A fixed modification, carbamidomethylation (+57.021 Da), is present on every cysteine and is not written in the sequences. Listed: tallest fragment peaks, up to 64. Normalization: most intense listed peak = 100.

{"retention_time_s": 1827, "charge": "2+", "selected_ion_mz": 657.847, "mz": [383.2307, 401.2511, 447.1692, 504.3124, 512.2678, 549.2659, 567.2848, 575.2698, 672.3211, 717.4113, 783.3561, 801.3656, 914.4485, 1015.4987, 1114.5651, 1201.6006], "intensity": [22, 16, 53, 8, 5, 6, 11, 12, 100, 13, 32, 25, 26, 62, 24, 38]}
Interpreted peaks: {"672.3211": "y6", "1015.4987": "y9", "447.1692": "y4", "1201.6006": "y11", "783.3561": "y7-18", "914.4485": "y8", "801.3656": "y7", "1114.5651": "y10", "383.2307": "b4-18", "575.2698": "y5"}
Possible identities:
1. ISVTLEPKPDES (firm)
Mods: none; Elemental formula: C57H95N13O22; Theoretical neutral mass: 1313.6715 Da; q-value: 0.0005; Observed mass: 1313.679 Da; Order not shown by the fragments: P9-S12

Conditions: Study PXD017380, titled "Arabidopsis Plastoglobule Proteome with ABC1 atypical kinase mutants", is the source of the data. Source organism: Arabidopsis thaliana. Recorded for this sample: strain: Col-0; time: 2.5 weeks growth; medium: soil, 16 hour photoperiod. The proteins underwent trypsin digestion. Data were collected on Q Exactive.